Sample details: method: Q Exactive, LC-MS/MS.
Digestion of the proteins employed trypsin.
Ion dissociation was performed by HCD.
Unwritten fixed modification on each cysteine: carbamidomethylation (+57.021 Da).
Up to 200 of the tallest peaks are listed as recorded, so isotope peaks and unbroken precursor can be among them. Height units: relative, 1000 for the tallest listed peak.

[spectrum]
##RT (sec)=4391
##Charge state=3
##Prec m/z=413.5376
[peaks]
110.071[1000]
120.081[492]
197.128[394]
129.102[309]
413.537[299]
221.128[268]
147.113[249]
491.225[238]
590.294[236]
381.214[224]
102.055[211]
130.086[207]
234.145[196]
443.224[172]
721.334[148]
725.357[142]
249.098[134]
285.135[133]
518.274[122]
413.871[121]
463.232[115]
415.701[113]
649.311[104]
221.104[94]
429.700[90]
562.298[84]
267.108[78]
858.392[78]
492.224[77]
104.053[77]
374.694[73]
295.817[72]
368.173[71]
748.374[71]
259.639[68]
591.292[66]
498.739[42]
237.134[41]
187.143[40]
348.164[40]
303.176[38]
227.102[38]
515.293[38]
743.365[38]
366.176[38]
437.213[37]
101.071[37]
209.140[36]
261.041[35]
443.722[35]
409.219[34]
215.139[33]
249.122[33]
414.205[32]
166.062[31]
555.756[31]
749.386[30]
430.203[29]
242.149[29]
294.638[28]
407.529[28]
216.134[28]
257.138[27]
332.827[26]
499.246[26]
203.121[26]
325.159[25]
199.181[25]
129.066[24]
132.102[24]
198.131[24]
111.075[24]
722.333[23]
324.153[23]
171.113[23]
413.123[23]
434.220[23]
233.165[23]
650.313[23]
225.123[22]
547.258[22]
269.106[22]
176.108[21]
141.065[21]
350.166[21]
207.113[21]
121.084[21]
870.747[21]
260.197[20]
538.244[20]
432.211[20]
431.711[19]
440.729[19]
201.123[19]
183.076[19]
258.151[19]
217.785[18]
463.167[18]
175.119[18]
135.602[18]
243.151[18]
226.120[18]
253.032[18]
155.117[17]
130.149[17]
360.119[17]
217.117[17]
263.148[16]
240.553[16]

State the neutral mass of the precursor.
It comes to 1237.591 Da, via (m/z − 1.00728) × 3.

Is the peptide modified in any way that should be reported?
Yes, as follows: cyclisation to pyroglutamate on the N-terminus.

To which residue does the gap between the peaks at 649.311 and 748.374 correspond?
The gap equals 99.063 and corresponds to valine (V), which has a residue mass of 99.068.

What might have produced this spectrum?
  [Gln->pyro-Glu]-QLEHVMHFSK - confident, 99%

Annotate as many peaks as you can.
ion	m/z
imm(Q)	101.07
imm(E)	102.06
imm(M)	104.05
imm(H)	110.07
imm(H)+i	111.08
imm(F)	120.08
imm(F)+i	121.08
y1-H2O	129.10
y1-NH3	130.09
y1	147.11
a2	197.13
a2+i	198.13
b2-H2O	207.11
HV-CO internal	209.14
y2-H2O	216.13
y2-NH3	217.12
b2	225.12
y2	234.15
HV internal	237.13
EH-H2O internal	249.10
HF-CO internal	257.14
y4^2	259.64
EH internal	267.11
MH internal	269.11
HF internal	285.14
y7^3	295.82
y5^2	325.16
EHV-H2O internal	348.16
EHV internal	366.18
HVM internal	368.17
y6^2	374.69
y3	381.21
precursor^3	413.54
precursor^3+i	413.87
precursor^3+2i	414.21
b7^2	429.70
b7^2+i	430.20
y7-H2O^2	434.22
y7^2	443.22
y7^2+i	443.72
a4	463.23
b4	491.23
b4+i	492.22
y8-H2O^2	498.74
y4	518.27
a5	562.30
b5	590.29
b5+i	591.29
y5	649.31
y5+i	650.31
b6	721.33
b6+i	722.33
y6	748.37
b7	858.39